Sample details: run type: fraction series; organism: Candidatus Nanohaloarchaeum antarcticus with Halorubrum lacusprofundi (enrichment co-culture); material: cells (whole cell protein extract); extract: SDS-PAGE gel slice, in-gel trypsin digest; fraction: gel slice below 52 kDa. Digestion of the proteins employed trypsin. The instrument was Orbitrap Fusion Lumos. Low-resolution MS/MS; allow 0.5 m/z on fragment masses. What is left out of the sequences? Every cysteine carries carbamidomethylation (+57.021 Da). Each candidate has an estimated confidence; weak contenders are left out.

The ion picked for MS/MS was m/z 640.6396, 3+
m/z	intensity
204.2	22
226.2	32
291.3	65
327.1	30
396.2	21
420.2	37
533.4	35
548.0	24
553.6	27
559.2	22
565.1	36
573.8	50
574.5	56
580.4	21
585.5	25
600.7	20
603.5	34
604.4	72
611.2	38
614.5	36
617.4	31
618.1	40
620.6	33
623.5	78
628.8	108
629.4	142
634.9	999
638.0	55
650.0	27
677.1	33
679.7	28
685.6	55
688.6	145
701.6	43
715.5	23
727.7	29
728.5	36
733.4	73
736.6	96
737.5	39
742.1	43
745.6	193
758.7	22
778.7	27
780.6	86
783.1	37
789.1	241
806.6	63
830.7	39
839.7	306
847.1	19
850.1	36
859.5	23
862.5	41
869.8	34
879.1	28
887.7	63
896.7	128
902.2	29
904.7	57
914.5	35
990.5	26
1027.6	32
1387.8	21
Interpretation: QNTSNTQRQEEAIESGK
Estimated confidence: 99%
Mods: none
Theoretical neutral mass: 1918.8981 Da
Cleavages seen: 15 of 16
Measured neutral mass: 1918.897 Da
Ions assigned: 204.2 is y2; 291.3 is y3; 420.2 is y4; 533.4 is y5; 604.4 is y6; 733.4 is y7; 862.5 is y8; 990.5 is y9; 573.8 is y10++; 638.0 is y11++; 688.6 is y12++; 745.6 is y13++; 789.1 is y14++; 839.7 is y15++; 896.7 is y16++; 1387.8 is b12; 715.5 is y7-H2O; 628.8 is y11-H2O++; 736.6 is y13-H2O++; 226.2 is b2-NH3; 634.9 is p-H2O+++